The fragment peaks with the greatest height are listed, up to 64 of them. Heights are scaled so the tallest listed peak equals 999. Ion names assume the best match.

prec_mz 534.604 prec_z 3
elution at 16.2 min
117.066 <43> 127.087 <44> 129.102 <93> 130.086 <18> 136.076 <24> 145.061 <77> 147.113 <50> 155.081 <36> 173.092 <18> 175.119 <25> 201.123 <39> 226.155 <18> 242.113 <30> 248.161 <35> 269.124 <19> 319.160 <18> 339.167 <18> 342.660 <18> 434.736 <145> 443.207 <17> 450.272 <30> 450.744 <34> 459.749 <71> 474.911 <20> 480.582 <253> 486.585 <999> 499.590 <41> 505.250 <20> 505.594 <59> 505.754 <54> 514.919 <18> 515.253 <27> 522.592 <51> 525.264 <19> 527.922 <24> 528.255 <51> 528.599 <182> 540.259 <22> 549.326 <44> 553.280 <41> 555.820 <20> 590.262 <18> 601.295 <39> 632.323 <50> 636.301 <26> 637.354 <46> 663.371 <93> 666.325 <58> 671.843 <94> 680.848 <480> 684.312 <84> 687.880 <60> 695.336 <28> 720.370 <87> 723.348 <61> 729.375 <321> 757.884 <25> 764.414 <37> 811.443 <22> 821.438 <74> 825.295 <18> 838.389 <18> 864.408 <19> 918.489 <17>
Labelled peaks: 117.066 is a2, 127.087 is internal GP-CO, 129.102 is y1-H2O, 130.086 is y1-NH3, 145.061 is b2, 147.113 is y1, 155.081 is internal GP, 226.155 is internal PK, 242.113 is b3, 248.161 is y2, 339.167 is b4, 342.660 is b7++, 443.207 is internal PKC(+57.02)G, 450.744 is y9-H2O++, 459.749 is y9++, 486.585 is y14+++, 505.594 is y15+++, 528.599 is precursor-H2O+++, 540.259 is internal PPKC(+57.02)G, 549.326 is y5, 632.323 is y12++, 663.371 is y6, 671.843 is y13-H2O++, 680.848 is y13++, 684.312 is b7, 720.370 is y14-H2O++, 729.375 is y14++, 757.884 is y15++, 764.414 is y7, 821.438 is y8, 838.389 is b9, 918.489 is y9
Proposed peptide: SGPPKC(+57.02)GPGTNSTLTK - near certain
Monoisotopic mass: 1600.7879 Da
Share of listed intensity explained: 71%
Cleavages seen: 11 of 15
Stretches of unproven order: K5-G7, S12-L14

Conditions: Recorded for this sample: run type: standard. Fragment ions were generated by HCD. Source: synthetic peptides.